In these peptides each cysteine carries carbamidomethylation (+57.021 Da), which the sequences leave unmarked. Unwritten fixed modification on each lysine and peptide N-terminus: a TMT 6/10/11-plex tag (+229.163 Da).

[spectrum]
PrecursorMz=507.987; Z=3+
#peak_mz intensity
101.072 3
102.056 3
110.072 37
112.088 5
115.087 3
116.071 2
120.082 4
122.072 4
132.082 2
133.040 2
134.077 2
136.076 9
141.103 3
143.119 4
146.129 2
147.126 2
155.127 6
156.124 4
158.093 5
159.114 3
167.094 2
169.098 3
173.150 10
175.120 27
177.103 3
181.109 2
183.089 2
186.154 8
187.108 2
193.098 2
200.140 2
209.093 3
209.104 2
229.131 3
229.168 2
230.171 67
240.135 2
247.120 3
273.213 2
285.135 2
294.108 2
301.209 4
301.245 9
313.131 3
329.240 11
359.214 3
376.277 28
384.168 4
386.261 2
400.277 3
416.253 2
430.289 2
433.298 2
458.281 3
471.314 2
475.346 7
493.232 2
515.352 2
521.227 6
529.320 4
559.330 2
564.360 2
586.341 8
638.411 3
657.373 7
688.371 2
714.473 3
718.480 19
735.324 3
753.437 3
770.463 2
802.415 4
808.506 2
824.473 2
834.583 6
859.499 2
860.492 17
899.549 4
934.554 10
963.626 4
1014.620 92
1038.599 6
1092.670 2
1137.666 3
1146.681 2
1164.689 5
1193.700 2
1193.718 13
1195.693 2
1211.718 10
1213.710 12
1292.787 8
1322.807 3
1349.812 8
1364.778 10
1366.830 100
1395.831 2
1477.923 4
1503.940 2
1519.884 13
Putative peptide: VTEETKK (60%) / none of these (40%)
Neutral mass: 1520.939 Da
Assigned peaks: {"tag ion": 230.171, "y1": 376.277, "y6": 1193.718, "b1": 329.240, "a1": 301.245, "y3": 834.583, "y4": 963.626, "Imm-E": 102.056, "b3": 559.330, "b4": 688.371, "b2": 430.289, "y5": 1092.670, "b6": 1146.681}

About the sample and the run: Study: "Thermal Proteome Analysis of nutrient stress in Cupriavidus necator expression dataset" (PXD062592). Source organism: Cupriavidus necator H16. Sample details: strain: H16; material: cells. Digestion protease: trypsin. Mass spectrometer used: Q Exactive. Processing: isotope clusters collapsed and converted to charge 1; other peaks left as measured.